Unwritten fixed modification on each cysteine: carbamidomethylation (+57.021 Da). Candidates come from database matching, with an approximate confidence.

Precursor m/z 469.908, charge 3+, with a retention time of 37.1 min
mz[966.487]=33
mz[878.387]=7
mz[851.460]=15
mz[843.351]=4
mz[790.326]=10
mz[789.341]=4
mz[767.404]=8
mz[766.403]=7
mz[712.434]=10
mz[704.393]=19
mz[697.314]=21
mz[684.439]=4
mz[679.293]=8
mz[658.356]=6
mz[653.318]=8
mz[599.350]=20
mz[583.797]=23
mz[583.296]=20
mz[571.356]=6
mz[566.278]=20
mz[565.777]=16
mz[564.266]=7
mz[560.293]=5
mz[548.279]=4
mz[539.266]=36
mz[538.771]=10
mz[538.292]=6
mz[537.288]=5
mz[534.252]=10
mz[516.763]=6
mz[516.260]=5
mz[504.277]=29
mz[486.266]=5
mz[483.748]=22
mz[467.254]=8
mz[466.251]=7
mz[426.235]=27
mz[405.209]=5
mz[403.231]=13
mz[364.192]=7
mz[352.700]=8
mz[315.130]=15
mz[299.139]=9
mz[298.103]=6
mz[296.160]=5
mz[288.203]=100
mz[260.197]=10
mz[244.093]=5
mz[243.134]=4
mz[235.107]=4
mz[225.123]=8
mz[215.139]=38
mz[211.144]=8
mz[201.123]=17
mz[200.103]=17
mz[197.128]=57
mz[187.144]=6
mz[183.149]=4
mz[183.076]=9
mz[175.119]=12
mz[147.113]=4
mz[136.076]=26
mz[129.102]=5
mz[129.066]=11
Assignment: EIAQDFK[Lactyl]TDLR
Chance of being right: 0.75
Competing matches: something else (0.25)
Observed mass: 1406.702 Da
Explained peaks: 175.119 -> y1+, 200.103 -> int. AQ, 215.139 -> a2+, 225.123 -> b2-H2O+, 243.134 -> b2+, 244.093 -> int. QD, 288.203 -> y2+, 296.160 -> b3-H2O+, 315.130 -> int. AQD, 352.700 -> y5++, 403.231 -> y3+, 426.235 -> y6++, 483.748 -> y7++, 486.266 -> y4-H2O+, 504.277 -> y4+, 538.771 -> y8-H2O++, 539.266 -> y8-NH3++, 564.266 -> int. DFK[Lactyl]T, 583.296 -> y9++, 583.797 -> y9++ M+1, 704.393 -> y5+, 851.460 -> y6+, 966.487 -> y7+

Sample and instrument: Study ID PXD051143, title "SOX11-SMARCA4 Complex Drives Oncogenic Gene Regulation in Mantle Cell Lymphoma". The sample derives from Homo sapiens. Recorded for this sample: strain: JVM2; material: nuclear protein extract; genotype: BioID2-SOX11 fusion; treatment: doxycycline 0.1 ug/mL and biotin 50 uM; time: 24 h; extract: streptavidin pull-down of biotinylated proteins. Digestion: trypsin. The instrument was Orbitrap Fusion Lumos, and the fragmentation method was HCD.